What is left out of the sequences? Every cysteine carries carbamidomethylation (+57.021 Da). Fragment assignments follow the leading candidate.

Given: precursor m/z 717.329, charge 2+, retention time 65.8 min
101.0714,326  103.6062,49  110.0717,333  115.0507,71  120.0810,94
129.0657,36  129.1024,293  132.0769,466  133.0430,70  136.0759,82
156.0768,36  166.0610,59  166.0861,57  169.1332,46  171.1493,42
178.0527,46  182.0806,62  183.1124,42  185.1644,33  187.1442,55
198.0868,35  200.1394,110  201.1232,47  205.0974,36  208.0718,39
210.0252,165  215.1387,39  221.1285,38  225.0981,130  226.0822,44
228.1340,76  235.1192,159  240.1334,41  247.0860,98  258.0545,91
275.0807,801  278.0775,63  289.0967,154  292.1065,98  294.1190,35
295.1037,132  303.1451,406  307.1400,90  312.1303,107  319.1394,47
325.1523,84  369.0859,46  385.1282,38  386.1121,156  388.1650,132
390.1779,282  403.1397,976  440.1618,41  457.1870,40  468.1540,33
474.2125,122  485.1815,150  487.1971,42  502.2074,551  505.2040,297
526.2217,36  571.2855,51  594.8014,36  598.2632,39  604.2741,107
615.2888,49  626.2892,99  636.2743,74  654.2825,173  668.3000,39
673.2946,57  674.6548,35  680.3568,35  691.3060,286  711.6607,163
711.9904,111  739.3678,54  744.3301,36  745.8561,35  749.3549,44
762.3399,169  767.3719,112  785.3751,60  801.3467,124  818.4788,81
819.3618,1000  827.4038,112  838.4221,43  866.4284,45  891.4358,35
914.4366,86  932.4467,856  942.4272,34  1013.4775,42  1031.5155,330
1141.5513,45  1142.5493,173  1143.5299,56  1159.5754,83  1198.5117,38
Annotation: 166.0861 [y1+]; 303.1451 [y2+]; 390.1779 [y3+]; 505.2040 [y4+]; 604.2741 [y5+]; 691.3060 [y6+]; 762.3399 [y7+]; 819.3618 [y8+]; 932.4467 [y9+]; 1031.5155 [y10+]; 1159.5754 [y11+]; 275.0807 [b2+]; 403.1397 [b3+]; 502.2074 [b4+]; 615.2888 [b5+]; 487.1971 [y4-H2O+]; 673.2946 [y6-H2O+]; 744.3301 [y7-H2O+]; 801.3467 [y8-H2O+]; 914.4366 [y9-H2O+]; 1142.5493 [y11-NH3+]; 571.2855 [y11-H2O++]; 258.0545 [b2-NH3+]; 385.1282 [b3-H2O+]; 386.1121 [b3-NH3+]; 485.1815 [b4-NH3+]; 598.2632 [b5-NH3+]; 247.0860 [a2+]; 474.2125 [a4+]; 129.0657 [internal-GA]; 200.1394 [internal-QV-CO]; 225.0981 [internal-SH]; 228.1340 [internal-QV]; 289.0967 [internal-CQ]; 388.1650 [internal-CQV]; 101.0714 [immonium Q]; 110.0717 [immonium H]; 120.0810 [immonium F]; 133.0430 [immonium C(cam)]
Suggested sequence: NCQVIGASVDSHF (confidence 0.99)
PTMs: only the fixed ones
Elemental formula: C60H92N18O21S
Theoretical neutral mass: 1432.6405 Da
From protein: Peroxiredoxin-1 (PRDX1, Q06830)
Location: 70-82
Order not shown by the fragments: N1-C2

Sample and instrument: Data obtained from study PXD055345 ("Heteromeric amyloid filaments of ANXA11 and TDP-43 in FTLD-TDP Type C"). Sample from Homo sapiens. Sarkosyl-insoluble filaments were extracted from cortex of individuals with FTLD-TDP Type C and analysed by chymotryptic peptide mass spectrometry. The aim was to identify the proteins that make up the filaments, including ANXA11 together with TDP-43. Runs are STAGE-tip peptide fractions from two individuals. Sample conditions: material: prefrontal cortex, sarkosyl-insoluble filament extract; clinical group: FTLD-TDP type C; extract: sarkosyl-insoluble, chymotrypsin digest; fraction: 3. The protease here was chymotrypsin. Fragmentation by HCD; spectra measured on Q Exactive Plus.